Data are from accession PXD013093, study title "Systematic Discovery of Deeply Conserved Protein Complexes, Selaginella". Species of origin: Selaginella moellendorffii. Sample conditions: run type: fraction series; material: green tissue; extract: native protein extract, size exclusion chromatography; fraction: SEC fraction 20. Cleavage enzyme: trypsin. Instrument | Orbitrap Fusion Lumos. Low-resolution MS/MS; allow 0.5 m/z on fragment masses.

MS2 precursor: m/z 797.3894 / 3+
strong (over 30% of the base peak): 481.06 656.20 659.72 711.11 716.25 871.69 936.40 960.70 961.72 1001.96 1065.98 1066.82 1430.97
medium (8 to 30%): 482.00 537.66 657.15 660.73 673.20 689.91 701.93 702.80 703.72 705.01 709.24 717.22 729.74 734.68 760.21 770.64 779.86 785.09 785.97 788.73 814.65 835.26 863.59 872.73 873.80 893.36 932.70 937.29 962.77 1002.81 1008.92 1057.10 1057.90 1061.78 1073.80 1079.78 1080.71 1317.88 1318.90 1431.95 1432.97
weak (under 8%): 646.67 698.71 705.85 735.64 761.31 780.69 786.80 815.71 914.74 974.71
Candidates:
  FLQMSDDHPFVIPEMEVSLR (0.99)
Molecular formula: C107H164N26O32S2
Mass error: +0.7 ppm
Explained intensity: 54%
Precursor neutral mass: 2389.146 Da
Annotation: y6 734.68, y7 863.59, y8 960.70, y8++ 481.06, y9 1073.80, y9++ 537.66, y12++ 709.24, y14++ 835.26, y16++ 936.40, y17++ 1001.96, y18++ 1065.98, y18+++ 711.11, b8 974.71, b11 1317.88, b11++ 659.72, b12 1430.97, b12++ 716.25, b17++ 1008.92, y6 isotope 735.64, y8 isotope 961.72, b11 isotope 1318.90, b12 isotope 1431.95